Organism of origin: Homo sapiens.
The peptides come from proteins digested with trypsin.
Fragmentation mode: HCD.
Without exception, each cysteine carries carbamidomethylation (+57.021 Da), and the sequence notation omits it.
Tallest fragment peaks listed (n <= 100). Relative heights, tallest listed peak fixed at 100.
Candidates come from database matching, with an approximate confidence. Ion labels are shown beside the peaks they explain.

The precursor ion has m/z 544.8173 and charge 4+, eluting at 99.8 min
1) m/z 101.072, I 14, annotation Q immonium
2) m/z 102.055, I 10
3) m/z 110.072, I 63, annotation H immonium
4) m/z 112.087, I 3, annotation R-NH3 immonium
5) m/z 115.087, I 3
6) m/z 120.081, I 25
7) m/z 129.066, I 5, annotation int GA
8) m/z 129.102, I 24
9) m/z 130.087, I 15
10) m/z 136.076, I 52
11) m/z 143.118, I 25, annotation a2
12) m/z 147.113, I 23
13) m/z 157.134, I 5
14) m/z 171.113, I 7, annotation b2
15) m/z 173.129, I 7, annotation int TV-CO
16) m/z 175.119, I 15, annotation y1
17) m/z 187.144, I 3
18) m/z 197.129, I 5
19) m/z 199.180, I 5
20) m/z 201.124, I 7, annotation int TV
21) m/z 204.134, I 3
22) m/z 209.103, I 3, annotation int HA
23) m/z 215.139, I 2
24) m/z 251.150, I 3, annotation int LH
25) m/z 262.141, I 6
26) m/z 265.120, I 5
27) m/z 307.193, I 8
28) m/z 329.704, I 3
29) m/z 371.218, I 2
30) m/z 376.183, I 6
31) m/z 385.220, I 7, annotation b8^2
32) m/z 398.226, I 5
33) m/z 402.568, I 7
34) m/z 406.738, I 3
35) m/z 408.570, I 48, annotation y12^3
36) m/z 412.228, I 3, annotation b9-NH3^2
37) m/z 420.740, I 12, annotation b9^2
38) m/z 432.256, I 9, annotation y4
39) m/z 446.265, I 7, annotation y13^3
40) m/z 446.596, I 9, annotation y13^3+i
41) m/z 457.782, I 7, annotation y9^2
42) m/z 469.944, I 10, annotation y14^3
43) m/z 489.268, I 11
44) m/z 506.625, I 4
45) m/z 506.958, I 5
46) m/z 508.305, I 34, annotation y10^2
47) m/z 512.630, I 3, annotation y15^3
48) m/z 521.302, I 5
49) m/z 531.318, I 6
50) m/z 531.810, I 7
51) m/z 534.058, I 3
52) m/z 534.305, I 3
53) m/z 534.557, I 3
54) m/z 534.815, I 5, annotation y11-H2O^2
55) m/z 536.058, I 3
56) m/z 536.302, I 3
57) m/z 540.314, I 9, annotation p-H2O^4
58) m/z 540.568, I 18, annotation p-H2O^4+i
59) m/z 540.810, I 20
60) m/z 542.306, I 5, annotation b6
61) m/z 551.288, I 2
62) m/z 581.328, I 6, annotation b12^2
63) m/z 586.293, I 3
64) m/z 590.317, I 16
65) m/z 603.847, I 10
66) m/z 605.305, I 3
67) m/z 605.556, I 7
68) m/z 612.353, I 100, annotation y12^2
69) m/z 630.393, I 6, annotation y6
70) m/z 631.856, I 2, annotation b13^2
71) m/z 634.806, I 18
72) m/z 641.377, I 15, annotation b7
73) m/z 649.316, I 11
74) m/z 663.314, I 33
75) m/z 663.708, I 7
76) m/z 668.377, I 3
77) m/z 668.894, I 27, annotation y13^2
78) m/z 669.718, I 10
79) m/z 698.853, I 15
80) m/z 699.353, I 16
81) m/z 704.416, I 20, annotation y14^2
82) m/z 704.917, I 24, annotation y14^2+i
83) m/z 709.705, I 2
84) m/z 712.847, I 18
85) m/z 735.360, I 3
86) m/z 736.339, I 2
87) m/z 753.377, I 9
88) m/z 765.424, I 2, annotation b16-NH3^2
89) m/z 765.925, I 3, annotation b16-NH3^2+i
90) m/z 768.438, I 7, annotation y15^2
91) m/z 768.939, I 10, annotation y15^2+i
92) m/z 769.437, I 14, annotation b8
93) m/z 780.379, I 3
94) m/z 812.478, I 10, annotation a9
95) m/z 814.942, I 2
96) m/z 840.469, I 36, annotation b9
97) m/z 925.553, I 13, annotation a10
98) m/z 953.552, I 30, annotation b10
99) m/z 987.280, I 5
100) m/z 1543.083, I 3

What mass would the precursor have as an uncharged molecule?
The value is 2175.240 Da, the product of (m/z − 1.00728) and 4.

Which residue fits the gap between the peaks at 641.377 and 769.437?
The separation is 128.060, consistent with glutamine (Q) at residue mass 128.059.

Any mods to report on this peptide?
Negative.

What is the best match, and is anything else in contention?
GIGRGTVQALHATGARVVAVSR
Confidence: confident, 99%

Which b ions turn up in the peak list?
b2, b6, b7, b8, b9, b10, b12 and b13.

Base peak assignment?
Ion: y12^2. m/z: 612.353. Corresponds to the last 12 residues (HATGARVVAVSR), charge 2+.

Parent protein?
L-xylulose reductase (DCXR, Q7Z4W1), residues 18 to 39.